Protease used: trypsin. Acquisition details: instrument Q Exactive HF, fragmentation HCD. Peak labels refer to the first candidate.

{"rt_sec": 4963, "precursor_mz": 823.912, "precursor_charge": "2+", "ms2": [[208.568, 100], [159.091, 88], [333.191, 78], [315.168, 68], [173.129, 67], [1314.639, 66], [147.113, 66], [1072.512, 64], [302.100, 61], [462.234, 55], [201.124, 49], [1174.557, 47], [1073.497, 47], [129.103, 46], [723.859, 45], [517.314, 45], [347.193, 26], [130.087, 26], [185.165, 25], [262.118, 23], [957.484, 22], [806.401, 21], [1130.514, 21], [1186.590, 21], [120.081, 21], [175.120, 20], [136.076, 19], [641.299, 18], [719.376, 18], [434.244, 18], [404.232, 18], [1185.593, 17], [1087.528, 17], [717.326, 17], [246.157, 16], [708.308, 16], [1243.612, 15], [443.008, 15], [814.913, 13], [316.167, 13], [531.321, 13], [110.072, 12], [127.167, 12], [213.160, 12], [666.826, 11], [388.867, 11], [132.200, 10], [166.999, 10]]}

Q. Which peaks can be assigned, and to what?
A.
* 110.072 = immonium H
* 120.081 = immonium F
* 129.103 = y1-18
* 130.087 = y1-17
* 147.113 = y1
* 159.091 = immonium W
* 173.129 = a2
* 201.124 = b2
* 262.118 = int NF
* 315.168 = b3
* 316.167 = y2-17
* 333.191 = y2
* 404.232 = y3
* 434.244 = a4
* 462.234 = b4
* 517.314 = y4
* 666.826 = y11(2+)
* 719.376 = y6
* 723.859 = y12(2+)
* 814.913 = prec-18(2+)
* 957.484 = y8
* 1072.512 = y9
* 1130.514 = b10
* 1185.593 = y10
* 1186.590 = y10+i
* 1243.612 = b11
* 1314.639 = b12

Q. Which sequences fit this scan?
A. SLNFIDHTSDLAWK [high, 99%]

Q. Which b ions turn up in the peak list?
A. b2, b3, b4, b10, b11 and b12.

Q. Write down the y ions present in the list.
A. y1, y2, y3, y4, y6, y8, y9, y10, y11 and y12.